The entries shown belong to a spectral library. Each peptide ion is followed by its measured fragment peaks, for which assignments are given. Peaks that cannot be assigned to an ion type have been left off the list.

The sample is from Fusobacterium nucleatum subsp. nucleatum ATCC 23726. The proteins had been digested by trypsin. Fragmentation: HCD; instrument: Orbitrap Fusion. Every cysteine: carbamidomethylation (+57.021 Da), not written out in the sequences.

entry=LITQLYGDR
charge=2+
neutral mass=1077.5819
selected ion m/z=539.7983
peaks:
(136.076;3) imm. Y
(158.092;2) y1-NH3
(175.119;21) y1
(197.129;2) internal IT-H2O
(199.181;77) a2
(212.104;4) internal TQ-H2O
(215.140;3) internal IT
(227.176;22) b2
(230.114;22) internal TQ
(277.156;2) internal LY
(310.213;2) b3-H2O
(325.188;3) internal ITQ-H2O
(328.225;4) b3
(330.142;3) y3-NH3
(336.121;1) internal YGD
(343.198;9) internal ITQ
(347.168;12) y3
(367.186;3) y6-H2O++
(456.277;2) b4
(474.248;2) y8-H2O++
(493.210;8) y4-NH3
(510.232;34) y4
(606.290;3) y5-NH3
(623.315;44) y5
(733.363;3) y6-H2O
(734.351;9) y6-NH3
(751.374;18) y6
(834.416;3) y7-H2O
(835.402;3) y7-NH3
(852.421;100) y7
(965.508;8) y8
How sure: 0.99

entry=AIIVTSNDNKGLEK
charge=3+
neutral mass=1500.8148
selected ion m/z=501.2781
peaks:
(129.102;25) y1-H2O
(130.087;11) y1-NH3
(147.113;23) y1
(157.134;100) a2
(161.092;5) internal TS-CO
(173.129;12) internal VT-CO
(185.129;39) b2
(185.166;51) internal IV-CO
(186.167;5) internal IV-CO M+1
(189.087;7) internal TS
(201.124;12) internal VT
(213.160;23) internal IV
(258.146;10) y2-H2O
(276.156;8) y2
(298.215;6) b3
(418.158;5) internal TSND
(446.261;15) y4
(459.240;9) y8++
(493.754;6) y9-H2O++
(544.271;7) y10-H2O++
(544.765;7) y10-NH3++
(553.279;50) y10++
(593.801;4) y11-H2O++
(602.813;21) y11++
(659.355;6) y12++
(803.425;13) y7
(900.450;4) y8-NH3
(917.469;17) y8
(1004.497;25) y9
(1088.510;8) y10-NH3
(1105.543;38) y10
How sure: 0.99